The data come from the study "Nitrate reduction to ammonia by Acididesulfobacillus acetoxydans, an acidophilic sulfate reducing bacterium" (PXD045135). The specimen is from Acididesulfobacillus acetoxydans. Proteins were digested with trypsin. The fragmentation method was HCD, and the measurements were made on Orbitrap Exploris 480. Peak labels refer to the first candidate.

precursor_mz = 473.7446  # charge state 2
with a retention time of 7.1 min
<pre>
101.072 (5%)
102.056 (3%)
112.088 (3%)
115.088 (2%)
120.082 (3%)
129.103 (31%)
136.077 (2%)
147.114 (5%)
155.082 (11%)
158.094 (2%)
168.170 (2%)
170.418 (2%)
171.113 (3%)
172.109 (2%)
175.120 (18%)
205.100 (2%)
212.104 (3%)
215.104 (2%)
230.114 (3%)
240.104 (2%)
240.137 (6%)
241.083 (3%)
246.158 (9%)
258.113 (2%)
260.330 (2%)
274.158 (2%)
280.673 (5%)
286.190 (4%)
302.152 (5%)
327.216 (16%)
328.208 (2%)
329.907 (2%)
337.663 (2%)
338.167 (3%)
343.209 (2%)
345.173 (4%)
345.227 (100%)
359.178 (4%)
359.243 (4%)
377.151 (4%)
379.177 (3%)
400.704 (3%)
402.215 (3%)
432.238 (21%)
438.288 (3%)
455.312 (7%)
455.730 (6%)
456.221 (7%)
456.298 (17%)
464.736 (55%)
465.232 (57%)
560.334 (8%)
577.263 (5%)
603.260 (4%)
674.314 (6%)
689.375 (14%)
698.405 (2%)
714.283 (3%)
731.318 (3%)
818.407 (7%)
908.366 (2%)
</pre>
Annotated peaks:
465.232	parent-NH3^2
464.736	parent-H2O^2
432.238	y3
175.120	y1
689.375	y5
246.158	y2
560.334	y4
101.072	a1
280.673	y4^2
102.056	imm E
400.704	y6-H2O^2
241.083	b2-NH3
112.088	imm R-NH3
230.114	a2
158.094	y1-NH3
258.113	b2
Suggested sequence: QEEKWAR
Assignment confidence: 99%
Lower-ranked matches: n/a
Modified residues: none
Bonds covered: 5 of 6
Measured neutral mass: 945.475 Da
Residues whose order the peaks leave open: Q1-E2